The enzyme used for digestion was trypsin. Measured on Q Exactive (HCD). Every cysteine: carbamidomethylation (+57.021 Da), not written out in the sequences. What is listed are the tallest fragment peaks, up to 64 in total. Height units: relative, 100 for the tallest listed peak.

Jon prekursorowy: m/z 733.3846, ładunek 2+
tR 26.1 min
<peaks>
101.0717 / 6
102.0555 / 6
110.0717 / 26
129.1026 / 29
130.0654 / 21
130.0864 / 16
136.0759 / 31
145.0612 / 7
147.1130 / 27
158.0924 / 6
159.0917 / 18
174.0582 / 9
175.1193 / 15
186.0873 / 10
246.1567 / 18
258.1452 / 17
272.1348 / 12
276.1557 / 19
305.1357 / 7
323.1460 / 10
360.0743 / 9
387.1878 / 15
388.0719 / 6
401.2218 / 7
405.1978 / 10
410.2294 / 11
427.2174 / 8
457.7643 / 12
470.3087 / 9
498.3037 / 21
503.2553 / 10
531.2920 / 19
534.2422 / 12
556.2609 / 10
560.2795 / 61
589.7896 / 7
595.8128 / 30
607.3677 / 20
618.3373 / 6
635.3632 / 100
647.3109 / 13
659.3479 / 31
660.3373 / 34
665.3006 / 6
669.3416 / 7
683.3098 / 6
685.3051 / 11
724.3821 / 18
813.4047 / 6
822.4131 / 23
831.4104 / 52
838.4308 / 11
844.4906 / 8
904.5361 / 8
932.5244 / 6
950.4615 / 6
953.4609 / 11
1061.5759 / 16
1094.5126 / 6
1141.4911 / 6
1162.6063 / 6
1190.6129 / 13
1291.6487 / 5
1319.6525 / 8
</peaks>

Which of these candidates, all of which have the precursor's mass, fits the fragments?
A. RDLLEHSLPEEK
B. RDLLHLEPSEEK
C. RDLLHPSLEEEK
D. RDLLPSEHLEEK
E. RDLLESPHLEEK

C fits best.

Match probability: 0.99
Peaks accounted for:
147.1130: y1
276.1557: y2
405.1978: y3
534.2422: y4
831.4104: y7
272.1348: b2
498.3037: b4
635.3632: b5
410.2294: b7 2+
932.5244: b8
1061.5759: b9
531.2920: b9 2+
1190.6129: b10
595.8128: b10 2+
1319.6525: b11
660.3373: b11 2+
129.1026: y1-H2O
130.0864: y1-NH3
258.1452: y2-H2O
387.1878: y3-H2O
813.4047: y7-H2O
950.4615: y8-H2O
1291.6487: y11-H2O
618.3373: b5-NH3
401.2218: b7-H2O 2+
457.7643: b8-H2O 2+
470.3087: a4
607.3677: a5
904.5361: a8
724.3821: parent-H2O 2+
427.2174: int(PSLE)
556.2609: int(PSLEE)
685.3051: int(PSLEEE)
102.0555: immonium E
110.0717: immonium H